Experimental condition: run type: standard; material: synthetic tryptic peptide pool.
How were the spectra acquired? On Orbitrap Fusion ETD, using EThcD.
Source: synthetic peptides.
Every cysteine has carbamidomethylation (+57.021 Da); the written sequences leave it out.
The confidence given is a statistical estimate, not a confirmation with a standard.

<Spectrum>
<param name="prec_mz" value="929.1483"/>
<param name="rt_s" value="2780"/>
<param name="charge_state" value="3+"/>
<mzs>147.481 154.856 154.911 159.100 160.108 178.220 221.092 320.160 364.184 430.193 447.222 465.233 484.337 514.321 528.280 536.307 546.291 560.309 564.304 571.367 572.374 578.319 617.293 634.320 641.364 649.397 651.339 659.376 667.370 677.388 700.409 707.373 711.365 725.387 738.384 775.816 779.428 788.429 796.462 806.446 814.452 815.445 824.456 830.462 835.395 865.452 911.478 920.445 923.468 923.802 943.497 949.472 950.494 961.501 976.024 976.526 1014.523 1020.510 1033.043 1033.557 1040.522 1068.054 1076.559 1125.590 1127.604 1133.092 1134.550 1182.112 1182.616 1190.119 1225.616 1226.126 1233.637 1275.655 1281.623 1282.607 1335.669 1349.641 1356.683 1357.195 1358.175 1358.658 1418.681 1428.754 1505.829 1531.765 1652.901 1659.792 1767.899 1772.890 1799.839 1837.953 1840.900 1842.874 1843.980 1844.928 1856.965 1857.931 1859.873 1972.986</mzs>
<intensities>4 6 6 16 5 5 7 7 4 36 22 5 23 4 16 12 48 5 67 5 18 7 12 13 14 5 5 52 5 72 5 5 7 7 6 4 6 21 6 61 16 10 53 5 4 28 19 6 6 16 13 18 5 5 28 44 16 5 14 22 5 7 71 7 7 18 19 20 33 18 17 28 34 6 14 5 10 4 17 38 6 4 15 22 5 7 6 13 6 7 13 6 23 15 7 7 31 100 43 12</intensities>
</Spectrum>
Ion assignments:
- 830.46: y7
- 976.02: y17++
- 1033.04: y18++
- 1076.56: y19++
- 1133.09: y20++
- 1190.12: y21++
- 1233.64: y22++
- 159.10: z1
- 484.34: z4
- 571.37: z5
- 700.41: z6
- 814.45: z7
- 943.50: z8
- 1014.52: z9
- 1127.60: z10
- 564.30: z10++
- 1505.83: z13
- 1652.90: z14
- 1837.95: z16
- 1182.11: z21++
- 1225.62: z22++
- 1356.68: z24++
- 221.09: b2
- 320.16: b3
- 634.32: b6
- 835.40: b8
- 651.34: c6
- 738.38: c7
- 949.47: c9
- 1020.51: c10
- 1134.55: c11
- 1281.62: c12
- 1418.68: c13
- 1531.77: c14
- 1772.89: c16
- 1972.99: c18
- 1068.05: y19-NH3++
- 572.37: z5+H
- 617.29: b6-NH3
- 923.47: precursor-NH3+++
- 430.19: NESV internal
- 923.80: precursor-NH3+++ iso1
- 976.53: y17++ iso1
- 1182.62: z21++ iso1
- 1226.13: z22++ iso1
- 1357.20: z24++ iso1
Top hit: GYVSNISNPANFHIQLAENESVIIR
Reliability: 99%
Runners-up: n/a
Modifications: none
Monoisotopic mass: 2784.4195 Da
Mass error: +1.3 ppm
Bonds covered: 22 of 24
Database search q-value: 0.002
Observed mass: 2784.423 Da
Order not fixed by the main ion series: V22-I24